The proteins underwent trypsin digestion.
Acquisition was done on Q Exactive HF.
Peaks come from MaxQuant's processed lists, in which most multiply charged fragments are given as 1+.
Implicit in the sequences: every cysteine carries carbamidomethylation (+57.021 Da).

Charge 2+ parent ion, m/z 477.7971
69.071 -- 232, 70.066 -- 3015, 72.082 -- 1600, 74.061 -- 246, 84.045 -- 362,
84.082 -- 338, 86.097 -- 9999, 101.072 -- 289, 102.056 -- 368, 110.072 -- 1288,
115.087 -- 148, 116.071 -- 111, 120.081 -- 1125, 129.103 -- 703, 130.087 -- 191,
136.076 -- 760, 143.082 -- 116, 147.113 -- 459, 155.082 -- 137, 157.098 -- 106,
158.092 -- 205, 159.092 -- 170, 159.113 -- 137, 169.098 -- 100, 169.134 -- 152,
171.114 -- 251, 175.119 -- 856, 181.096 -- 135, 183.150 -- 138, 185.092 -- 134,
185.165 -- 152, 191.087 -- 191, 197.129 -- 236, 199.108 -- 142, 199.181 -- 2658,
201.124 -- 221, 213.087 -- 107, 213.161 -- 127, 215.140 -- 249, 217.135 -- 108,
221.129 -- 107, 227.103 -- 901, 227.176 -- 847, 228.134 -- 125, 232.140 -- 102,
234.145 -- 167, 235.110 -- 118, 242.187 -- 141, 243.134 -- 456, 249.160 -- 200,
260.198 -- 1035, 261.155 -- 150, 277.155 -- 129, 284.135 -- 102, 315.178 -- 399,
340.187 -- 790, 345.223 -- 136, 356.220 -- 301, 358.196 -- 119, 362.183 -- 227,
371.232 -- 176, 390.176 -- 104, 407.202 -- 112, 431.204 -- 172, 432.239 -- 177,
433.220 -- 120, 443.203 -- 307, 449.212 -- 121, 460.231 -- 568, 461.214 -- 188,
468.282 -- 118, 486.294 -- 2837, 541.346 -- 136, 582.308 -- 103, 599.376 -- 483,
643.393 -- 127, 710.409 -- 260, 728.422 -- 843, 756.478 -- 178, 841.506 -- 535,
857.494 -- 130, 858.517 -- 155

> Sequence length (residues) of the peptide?
Residues: 8.

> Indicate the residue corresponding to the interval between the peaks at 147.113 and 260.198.
Here the gap is 113.085, a match for leucine or isoleucine (L/I) with its residue mass of 113.084.

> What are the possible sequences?
- ILEIPELK: near certain

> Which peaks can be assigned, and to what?
immonium P (70.07); immonium E-H2O (84.05); immonium K-NH3 (84.08); immonium L/I (86.10); immonium E (102.06); y1-H2O+ (129.10); y1-NH3+ (130.09); y1+ (147.11); int PE-CO (199.11); a2+ (199.18); int LE-CO (215.14); int PE (227.10); b2+ (227.18); y2-H2O+ (242.19); int LE (243.13); y2+ (260.20); int EIP (340.19); b3+ (356.22); y3-H2O+ (371.23); y4-H2O+ (468.28); y4+ (486.29); y5+ (599.38); y6-H2O+ (710.41); y6+ (728.42); y7+ (841.51)

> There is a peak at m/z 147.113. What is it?
The peak at m/z 147.113 is y1+: the last residue (K), charge 1+.

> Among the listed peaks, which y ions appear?
y1, y2, y4, y5, y6 and y7.

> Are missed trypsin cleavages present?
Zero missed sites.